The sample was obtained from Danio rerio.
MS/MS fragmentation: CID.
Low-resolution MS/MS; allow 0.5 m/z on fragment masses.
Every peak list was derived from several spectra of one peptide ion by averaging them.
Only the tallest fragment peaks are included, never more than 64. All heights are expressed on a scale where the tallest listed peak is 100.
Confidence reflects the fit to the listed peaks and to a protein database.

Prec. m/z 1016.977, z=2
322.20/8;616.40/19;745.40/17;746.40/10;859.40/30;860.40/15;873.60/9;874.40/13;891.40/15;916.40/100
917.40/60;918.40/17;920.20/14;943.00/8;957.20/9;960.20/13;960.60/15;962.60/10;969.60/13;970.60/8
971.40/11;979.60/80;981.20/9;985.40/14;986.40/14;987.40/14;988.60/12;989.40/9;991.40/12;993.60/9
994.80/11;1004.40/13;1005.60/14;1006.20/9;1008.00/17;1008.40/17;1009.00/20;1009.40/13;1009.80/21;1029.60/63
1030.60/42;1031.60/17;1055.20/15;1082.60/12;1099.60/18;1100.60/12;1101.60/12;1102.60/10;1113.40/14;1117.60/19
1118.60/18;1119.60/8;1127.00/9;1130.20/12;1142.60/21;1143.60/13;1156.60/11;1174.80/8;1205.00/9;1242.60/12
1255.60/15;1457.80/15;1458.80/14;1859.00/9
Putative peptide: TNC(+57.02)TVSDLIIGNEYMFR (0.99)
Monoisotopic mass: 2031.9394 Da
Explained intensity: 49%
Cleavages seen: 10 of 16
Stretches of unproven order: T1-V5, S6-D7, Y14-M15
Peak annotations:
322.20/8 "y2";616.40/19 "y4";745.40/17 "y5";746.40/10 "y5 13C";859.40/30 "y6";860.40/15 "y6 13C";873.60/9 "none";874.40/13 "b8-17";891.40/15 "b8";916.40/100 "y7"
917.40/60 "y7 13C";918.40/17 "none";920.20/14 "none";943.00/8 "none";957.20/9 "none";960.20/13 "none";960.60/15 "none";962.60/10 "none";969.60/13 "none";970.60/8 "none"
971.40/11 "none";979.60/80 "none";981.20/9 "none";985.40/14 "none";986.40/14 "none";987.40/14 "none";988.60/12 "none";989.40/9 "none";991.40/12 "none";993.60/9 "none"
994.80/11 "none";1004.40/13 "b9";1005.60/14 "none";1006.20/9 "none";1008.00/17 "p-18^2+";1008.40/17 "none";1009.00/20 "none";1009.40/13 "none";1009.80/21 "none";1029.60/63 "y8"
1030.60/42 "y8 13C";1031.60/17 "none";1055.20/15 "none";1082.60/12 "none";1099.60/18 "b10-18";1100.60/12 "none";1101.60/12 "none";1102.60/10 "none";1113.40/14 "none";1117.60/19 "b10"
1118.60/18 "none";1119.60/8 "none";1127.00/9 "none";1130.20/12 "none";1142.60/21 "y9";1143.60/13 "y9 13C";1156.60/11 "b11-18";1174.80/8 "none";1205.00/9 "none";1242.60/12 "none"
1255.60/15 "y10";1457.80/15 "y12";1458.80/14 "y12 13C";1859.00/9 "b16"